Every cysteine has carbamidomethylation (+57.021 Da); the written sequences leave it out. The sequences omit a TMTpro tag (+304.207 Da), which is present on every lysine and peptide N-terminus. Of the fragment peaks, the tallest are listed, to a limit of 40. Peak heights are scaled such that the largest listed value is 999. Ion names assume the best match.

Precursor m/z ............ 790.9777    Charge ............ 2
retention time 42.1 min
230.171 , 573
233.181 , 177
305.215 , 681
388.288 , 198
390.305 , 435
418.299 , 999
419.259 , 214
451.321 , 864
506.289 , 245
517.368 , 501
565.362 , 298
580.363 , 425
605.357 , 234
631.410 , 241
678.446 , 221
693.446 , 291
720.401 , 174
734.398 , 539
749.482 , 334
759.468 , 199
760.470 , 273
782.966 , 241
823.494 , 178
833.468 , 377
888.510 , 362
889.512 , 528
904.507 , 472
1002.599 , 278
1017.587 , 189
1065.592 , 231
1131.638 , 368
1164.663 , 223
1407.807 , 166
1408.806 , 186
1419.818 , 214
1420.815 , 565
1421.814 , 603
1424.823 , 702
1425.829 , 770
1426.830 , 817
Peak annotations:
  305.215 whole tag
  390.305 a1
  418.299 b1
  451.321 y1
  517.368 b2
  580.363 y2
  631.410 b3
  693.446 y3
  759.468 b4
  888.510 b5
Candidates, best first: {"LVNQEIEK": "99%"}
PTMs: only the fixed ones | Molecular formula: C58[13C]14H123N13[15N]4O21 | Calculated monoisotopic mass: 1579.9431 Da | Matched intensity: 32% | Backbone bonds with an ion: 7 of 7 | Protein: KH domain-containing, RNA-binding, signal transduction-associated protein 3 (KHDRBS3, O75525) | Position in protein: 26-33 | Observed mass: 1579.941 Da

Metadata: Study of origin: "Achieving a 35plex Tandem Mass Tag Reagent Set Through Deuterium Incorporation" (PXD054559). The sample was prepared from Homo sapiens. The protease used was trypsin. Precursors were fragmented using HCD.